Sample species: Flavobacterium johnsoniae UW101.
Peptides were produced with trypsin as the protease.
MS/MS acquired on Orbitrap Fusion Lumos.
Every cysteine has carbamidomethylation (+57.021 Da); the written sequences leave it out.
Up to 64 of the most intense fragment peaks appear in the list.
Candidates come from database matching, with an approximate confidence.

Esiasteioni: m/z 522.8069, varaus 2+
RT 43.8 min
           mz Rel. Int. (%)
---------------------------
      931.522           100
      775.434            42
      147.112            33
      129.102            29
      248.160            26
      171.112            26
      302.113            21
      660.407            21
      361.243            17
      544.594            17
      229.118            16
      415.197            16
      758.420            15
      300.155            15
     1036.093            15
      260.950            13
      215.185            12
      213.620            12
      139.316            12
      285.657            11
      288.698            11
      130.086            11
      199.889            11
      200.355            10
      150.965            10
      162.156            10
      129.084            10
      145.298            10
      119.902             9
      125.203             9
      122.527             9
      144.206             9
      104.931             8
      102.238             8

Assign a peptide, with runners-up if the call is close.
IGVDWIITK (99%)

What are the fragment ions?
y1-H2O+ = 129.102 | y1-NH3+ = 130.086 | y1+ = 147.112 | b2+ = 171.112 | y2+ = 248.160 | int DW = 302.113 | y3+ = 361.243 | int DWI = 415.197 | y5+ = 660.407 | y6+ = 775.434 | y8+ = 931.522

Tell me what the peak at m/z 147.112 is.
The ion observed at m/z 147.112 is y1+. It represents the last residue (K), charge 1+.

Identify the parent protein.
Efflux transporter, RND family, MFP subunit (Fjoh_0906, A5FLI1), residues 341 to 349.